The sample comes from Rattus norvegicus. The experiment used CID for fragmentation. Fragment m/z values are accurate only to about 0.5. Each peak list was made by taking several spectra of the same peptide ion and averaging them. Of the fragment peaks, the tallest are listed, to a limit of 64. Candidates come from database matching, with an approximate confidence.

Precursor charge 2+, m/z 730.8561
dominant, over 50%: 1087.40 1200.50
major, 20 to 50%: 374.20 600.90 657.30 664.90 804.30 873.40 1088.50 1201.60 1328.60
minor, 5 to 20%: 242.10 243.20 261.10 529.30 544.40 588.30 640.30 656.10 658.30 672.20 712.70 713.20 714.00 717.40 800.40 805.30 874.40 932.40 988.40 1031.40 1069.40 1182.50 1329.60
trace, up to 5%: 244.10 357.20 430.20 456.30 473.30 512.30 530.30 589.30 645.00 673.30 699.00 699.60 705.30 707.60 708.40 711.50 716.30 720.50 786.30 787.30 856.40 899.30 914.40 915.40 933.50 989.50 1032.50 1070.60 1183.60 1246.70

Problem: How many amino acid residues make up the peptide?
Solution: Number of residues: 13.

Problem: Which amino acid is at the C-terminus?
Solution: It is asparagine (N).

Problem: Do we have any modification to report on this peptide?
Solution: None to report.

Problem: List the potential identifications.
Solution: LMGQVQSEDVLQN
Estimated confidence: 0.99
Runners-up: -

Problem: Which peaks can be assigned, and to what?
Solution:
y2	261.10
y3-NH3	357.20
y3	374.20
b4	430.20
y4-NH3	456.30
y4	473.30
b5-NH3	512.30
b5	529.30
b5 isotope	530.30
y5	588.30
y5 isotope	589.30
b6-NH3	640.30
b6	657.30
b6 isotope	658.30
a7	716.30
y6	717.40
y7-H2O	786.30
y7	804.30
y7 isotope	805.30
b8-NH3	856.40
b8	873.40
b8 isotope	874.40
y8-H2O	914.40
y8-NH3	915.40
y8	932.40
y8 isotope	933.50
b9	988.40
b9 isotope	989.50
y9	1031.40
y9 isotope	1032.50
b10-H2O	1069.40
b10-H2O isotope	1070.60
b10	1087.40
b10 isotope	1088.50
b11-H2O	1182.50
b11	1200.50
b11 isotope	1201.60
b12	1328.60

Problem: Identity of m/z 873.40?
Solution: The ion b8 accounts for m/z 873.40: the first 8 residues (LMGQVQSE), charge 1+.